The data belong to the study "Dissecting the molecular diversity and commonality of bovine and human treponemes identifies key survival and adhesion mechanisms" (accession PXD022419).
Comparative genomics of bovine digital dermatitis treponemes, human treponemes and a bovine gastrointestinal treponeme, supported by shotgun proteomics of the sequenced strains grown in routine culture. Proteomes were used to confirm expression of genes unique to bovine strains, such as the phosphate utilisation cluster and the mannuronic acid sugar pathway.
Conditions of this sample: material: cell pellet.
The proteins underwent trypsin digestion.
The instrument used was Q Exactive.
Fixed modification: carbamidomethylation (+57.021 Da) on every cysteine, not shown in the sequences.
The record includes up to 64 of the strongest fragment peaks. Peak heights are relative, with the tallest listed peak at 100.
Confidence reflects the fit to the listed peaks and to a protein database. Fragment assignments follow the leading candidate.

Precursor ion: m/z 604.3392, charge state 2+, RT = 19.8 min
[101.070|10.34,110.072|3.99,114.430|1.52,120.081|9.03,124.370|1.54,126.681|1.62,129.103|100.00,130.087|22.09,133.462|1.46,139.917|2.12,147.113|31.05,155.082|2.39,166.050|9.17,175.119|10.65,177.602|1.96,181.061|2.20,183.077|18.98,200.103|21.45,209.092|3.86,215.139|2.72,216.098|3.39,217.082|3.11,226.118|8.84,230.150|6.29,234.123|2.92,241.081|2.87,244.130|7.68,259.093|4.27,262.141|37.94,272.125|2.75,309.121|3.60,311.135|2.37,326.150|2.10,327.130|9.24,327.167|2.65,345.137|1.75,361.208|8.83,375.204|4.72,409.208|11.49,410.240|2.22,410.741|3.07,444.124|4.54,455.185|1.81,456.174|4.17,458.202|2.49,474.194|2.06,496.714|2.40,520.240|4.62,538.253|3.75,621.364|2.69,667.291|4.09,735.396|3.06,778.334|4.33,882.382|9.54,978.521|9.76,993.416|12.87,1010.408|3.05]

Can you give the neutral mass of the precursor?
Computed: 1206.664 Da. Method: (m/z − 1.00728) × 2.

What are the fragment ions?
m/z 120.081: immonium F
m/z 129.103: y1-H2O+
m/z 130.087: y1-NH3+
m/z 147.113: y1+
m/z 230.150: b2+
m/z 244.130: y2-H2O+
m/z 262.141: y2+
m/z 327.167: b3-H2O+
m/z 361.208: y3+
m/z 375.204: int(NFI)
m/z 621.364: y5+
m/z 735.396: y6+
m/z 978.521: y8+

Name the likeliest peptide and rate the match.
- TKDKNFIVDK (very high, 99%)
Further peaks fit a co-eluting peptide: AQQSQEEFDK (2+), giving b2+ 200.103, y3+ 409.208, y4+ 538.253, y5+ 667.291, y7+ 882.382